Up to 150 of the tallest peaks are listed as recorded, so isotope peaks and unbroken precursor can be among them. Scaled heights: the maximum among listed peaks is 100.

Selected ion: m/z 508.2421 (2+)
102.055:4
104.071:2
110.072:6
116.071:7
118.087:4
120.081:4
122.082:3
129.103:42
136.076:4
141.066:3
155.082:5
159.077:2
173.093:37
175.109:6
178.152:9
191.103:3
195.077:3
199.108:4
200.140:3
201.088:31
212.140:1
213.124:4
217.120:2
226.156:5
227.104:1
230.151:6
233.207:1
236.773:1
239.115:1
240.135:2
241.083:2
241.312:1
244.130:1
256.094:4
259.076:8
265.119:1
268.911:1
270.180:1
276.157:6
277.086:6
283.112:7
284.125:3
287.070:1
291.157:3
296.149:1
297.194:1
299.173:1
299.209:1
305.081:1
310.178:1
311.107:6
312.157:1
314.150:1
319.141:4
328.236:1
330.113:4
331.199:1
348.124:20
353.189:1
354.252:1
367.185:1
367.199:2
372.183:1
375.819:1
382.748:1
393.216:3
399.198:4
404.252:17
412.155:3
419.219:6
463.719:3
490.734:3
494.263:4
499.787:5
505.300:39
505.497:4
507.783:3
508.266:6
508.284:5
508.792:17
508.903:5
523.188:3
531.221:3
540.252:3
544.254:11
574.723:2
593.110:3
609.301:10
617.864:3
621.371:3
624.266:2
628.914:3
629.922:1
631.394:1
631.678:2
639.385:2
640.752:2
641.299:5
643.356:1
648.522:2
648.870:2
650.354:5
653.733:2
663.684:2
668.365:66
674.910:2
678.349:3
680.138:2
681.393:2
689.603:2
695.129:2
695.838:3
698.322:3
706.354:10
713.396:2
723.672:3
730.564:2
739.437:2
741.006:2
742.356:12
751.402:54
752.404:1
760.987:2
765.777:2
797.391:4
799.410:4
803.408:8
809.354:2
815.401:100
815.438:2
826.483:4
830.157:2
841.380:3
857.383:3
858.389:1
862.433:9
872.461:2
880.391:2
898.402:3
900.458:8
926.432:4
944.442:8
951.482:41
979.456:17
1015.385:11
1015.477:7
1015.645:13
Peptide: AEM[Oxidation]YTKTGV (0.99)
Precursor mass error: +0.4 ppm
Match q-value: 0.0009
Protein match: Ribosyldihydronicotinamide dehydrogenase [quinone] (NQO2, P16083)
Species: Homo sapiens
Ions assigned: 118.087 y1 | 175.109 y2 | 276.157 y3 | 404.252 y4 | 505.300 y5 | 668.365 y6 | 815.401 y7 | 944.442 y8 | 201.088 b2 | 348.124 b3 | 841.380 b7 | 898.402 b8 | 650.354 y6-H2O | 751.402 y7-CH4SO | 797.391 y7-H2O | 399.198 y7-H2O²⁺ | 926.432 y8-H2O | 463.719 y8-H2O²⁺ | 284.125 b3-CH4SO | 330.113 b3-H2O | 880.391 b8-H2O | 173.093 a2 | 1015.477 precursor | 141.066 internal TG-H2O | 159.077 internal TG | 212.140 internal TK-H2O | 230.151 internal TK | 259.076 internal EM[Oxidation]-H2O | 265.119 internal YT | 277.086 internal EM[Oxidation] | 283.112 internal M[Oxidation]Y-CO | 311.107 internal M[Oxidation]Y | 331.199 internal TKT | 393.216 internal YTK | 412.155 internal M[Oxidation]YT | 494.263 internal YTKT | 540.252 internal M[Oxidation]YTK | 102.055 imm E | 136.076 imm Y | 752.404 y7-CH4SO iso1

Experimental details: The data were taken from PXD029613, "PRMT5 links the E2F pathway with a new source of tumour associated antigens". Source species: Homo sapiens. Conditions of this sample: strain: HCT116; material: colon cancer cells. Peptides analyzed as is, no protease digest. MS used: Orbitrap Fusion Lumos.